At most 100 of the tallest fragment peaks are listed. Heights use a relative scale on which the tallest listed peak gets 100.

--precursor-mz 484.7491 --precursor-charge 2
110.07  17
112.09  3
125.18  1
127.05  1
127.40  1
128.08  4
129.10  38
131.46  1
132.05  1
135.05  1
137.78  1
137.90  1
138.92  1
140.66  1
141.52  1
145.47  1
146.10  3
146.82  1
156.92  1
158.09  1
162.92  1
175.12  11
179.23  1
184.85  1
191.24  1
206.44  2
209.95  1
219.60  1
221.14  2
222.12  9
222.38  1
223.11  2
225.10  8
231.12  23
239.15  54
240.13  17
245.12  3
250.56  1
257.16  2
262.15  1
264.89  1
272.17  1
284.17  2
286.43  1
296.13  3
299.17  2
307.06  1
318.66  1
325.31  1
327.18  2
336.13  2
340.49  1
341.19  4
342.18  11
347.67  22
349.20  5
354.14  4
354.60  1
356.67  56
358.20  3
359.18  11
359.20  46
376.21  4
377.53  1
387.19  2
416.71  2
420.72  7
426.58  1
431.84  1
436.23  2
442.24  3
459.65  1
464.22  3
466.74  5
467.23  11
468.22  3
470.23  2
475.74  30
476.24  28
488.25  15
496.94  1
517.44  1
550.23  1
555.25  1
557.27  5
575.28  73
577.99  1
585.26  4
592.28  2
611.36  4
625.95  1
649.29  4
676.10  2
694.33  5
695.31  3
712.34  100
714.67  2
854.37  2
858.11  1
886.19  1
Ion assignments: 175.12 = y1 +R, 262.15 = y2 +S, 359.20 = y3 +P, 488.25 = y4 +E, 575.28 = y5 +S, 712.34 = y6 +H, 356.67 = y6++, 420.72 = y7++ +K, 257.16 = b2 +QK, 158.09 = y1-NH3, 245.12 = y2-NH3, 341.19 = y3-H2O, 342.18 = y3-NH3, 470.23 = y4-H2O, 557.27 = y5-H2O, 694.33 = y6-H2O, 695.31 = y6-NH3, 347.67 = y6-H2O++, 239.15 = b2-H2O, 240.13 = b2-NH3, 376.21 = b3-H2O, 464.22 = b4-NH3, 592.28 = b5-H2O, 475.74 = precursor-H2O++, 476.24 = precursor-NH3++, 225.10 = internal-HS, 336.13 = internal-HSE-H2O, 354.14 = internal-HSE, 110.07 = imm. H, 112.09 = imm. R-NH3
Assignment: QKHSEPSR
Match confidence: 99%
Other candidates: n/a
PTMs: none; Molecular formula: C39H65N15O14; Precursor error: +0.1 ppm

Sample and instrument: The biological source of the sample is Homo sapiens. Experimental condition: clinical group: histologically normal; time: adult; material: spinal cord; extract: basic reversed-phase peptide fractionation; method: basic reversed-phase fractionation, LTQ Orbitrap Elite; fraction: 08. Proteins were proteolysed with trypsin. Fragmentation was done with HCD.